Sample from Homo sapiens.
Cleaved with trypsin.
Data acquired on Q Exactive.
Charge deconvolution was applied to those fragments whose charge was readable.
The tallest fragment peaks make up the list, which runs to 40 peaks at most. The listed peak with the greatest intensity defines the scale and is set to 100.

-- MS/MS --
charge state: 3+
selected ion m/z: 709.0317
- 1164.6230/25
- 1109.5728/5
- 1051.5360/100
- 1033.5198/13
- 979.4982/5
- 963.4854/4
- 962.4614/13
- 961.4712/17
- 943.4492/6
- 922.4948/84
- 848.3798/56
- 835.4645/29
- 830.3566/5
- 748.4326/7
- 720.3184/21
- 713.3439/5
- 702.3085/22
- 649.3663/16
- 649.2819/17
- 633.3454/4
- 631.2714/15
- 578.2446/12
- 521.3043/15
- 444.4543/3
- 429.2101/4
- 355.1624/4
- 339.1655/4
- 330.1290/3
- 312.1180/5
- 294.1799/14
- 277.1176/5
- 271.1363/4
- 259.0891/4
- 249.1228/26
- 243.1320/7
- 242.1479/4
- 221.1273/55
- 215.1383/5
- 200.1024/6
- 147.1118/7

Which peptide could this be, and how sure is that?
TFEEAAAQLLESSVQNLFK (99%)

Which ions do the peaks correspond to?
147.1118	y1
200.1024	internal AQ
215.1383	internal LE-CO
221.1273	a2
242.1479	internal QL
243.1320	internal LE
249.1228	b2
277.1176	internal FE
294.1799	y2
312.1180	internal EEA-H2O
330.1290	internal EEA
429.2101	internal SVQN
521.3043	y4
578.2446	b5
631.2714	b6-H2O
649.2819	b6
649.3663	y5
702.3085	b7-H2O
720.3184	b7
748.4326	y6
830.3566	b8-H2O
835.4645	y7
848.3798	b8
922.4948	y8
943.4492	b9-H2O
961.4712	b9
1033.5198	y9-H2O
1051.5360	y9
1164.6230	y10

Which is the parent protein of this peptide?
General transcription factor 3C polypeptide 4 (GTF3C4, Q9UKN8), residues 517 to 535.

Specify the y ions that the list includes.
y1, y2, y4, y5, y6, y7, y8, y9 and y10.

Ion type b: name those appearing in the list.
b2, b5, b6, b7, b8 and b9.

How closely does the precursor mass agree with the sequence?
Theoretical m/z = 709.0319, thus error = -0.3 ppm.